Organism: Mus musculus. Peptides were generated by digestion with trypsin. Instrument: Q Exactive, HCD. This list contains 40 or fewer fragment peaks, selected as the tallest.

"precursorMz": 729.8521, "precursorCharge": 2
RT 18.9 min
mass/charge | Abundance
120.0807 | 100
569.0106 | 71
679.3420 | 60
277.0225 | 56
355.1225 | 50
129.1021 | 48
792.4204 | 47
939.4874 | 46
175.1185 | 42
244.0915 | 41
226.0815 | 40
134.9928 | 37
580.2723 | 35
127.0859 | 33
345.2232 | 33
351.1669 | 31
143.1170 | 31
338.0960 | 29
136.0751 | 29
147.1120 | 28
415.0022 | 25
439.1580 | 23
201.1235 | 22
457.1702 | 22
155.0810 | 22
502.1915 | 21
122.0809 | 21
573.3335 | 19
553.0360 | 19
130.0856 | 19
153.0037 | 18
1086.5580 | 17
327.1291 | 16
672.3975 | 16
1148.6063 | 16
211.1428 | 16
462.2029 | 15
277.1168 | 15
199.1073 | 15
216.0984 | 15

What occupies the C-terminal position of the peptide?
Lysine (K)

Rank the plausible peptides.
  ENEFFIVTQTCK	0.99

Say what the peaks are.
{"immonium F": 120.0807, "y1-H2O": 129.1021, "y1-NH3": 130.0856, "y1": 147.1120, "internal VT": 201.1235, "a2": 216.0984, "b2-H2O": 226.0815, "b2": 244.0915, "internal EF": 277.1168, "y3": 351.1669, "b3-H2O": 355.1225, "y4-NH3": 462.2029, "b4-H2O": 502.1915, "y5": 580.2723, "y6": 679.3420, "y7": 792.4204, "y8": 939.4874, "y9": 1086.5580}

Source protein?
Kininogen-1 (Kng1, O08677), residues 115 to 126.